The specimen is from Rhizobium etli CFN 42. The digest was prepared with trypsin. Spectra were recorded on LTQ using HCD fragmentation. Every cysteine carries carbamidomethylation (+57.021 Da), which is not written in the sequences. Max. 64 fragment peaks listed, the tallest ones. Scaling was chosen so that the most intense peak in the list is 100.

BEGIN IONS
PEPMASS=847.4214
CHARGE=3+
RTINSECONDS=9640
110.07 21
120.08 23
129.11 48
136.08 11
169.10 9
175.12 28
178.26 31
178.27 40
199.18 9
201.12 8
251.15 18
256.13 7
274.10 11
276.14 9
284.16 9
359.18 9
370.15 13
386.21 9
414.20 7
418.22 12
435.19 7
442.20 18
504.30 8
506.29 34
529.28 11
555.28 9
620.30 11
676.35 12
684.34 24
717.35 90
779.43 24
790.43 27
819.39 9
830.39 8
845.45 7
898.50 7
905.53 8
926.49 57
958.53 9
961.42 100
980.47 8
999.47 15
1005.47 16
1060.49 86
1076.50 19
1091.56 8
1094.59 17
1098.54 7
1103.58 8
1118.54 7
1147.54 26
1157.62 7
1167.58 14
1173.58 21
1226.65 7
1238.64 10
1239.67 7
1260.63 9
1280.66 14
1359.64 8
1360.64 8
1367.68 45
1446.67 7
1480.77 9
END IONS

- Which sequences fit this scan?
  #1 LHPGVFQFPASGEIVDEPAMGWR: 0.99

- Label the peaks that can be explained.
  110.07 -> imm(H) | 120.08 -> imm(F) | 169.10 -> internal-PA | 175.12 -> y_1 | 251.15 -> b_2 | 256.13 -> internal-PAS | 274.10 -> internal-SGE | 276.14 -> internal-FQ | 359.18 -> y_6(2+) | 418.22 -> y_3 | 442.20 -> internal-PASGE | 504.30 -> b_5 | 529.28 -> internal-PGVFQ | 555.28 -> internal-PASGEI | 620.30 -> y_5 | 676.35 -> internal-PGVFQF | 684.34 -> b_13(2+) | 717.35 -> y_6 | 779.43 -> b_7 | 790.43 -> b_15(2+) | 898.50 -> a_8 | 926.49 -> b_8 | 961.42 -> y_8 | 1060.49 -> y_9 | 1094.59 -> b_10 | 1173.58 -> y_10 | 1238.64 -> b_12 | 1359.64 -> y_12 | 1360.64 -> y_12 M+1 | 1367.68 -> b_13 | 1446.67 -> y_13 | 1480.77 -> b_14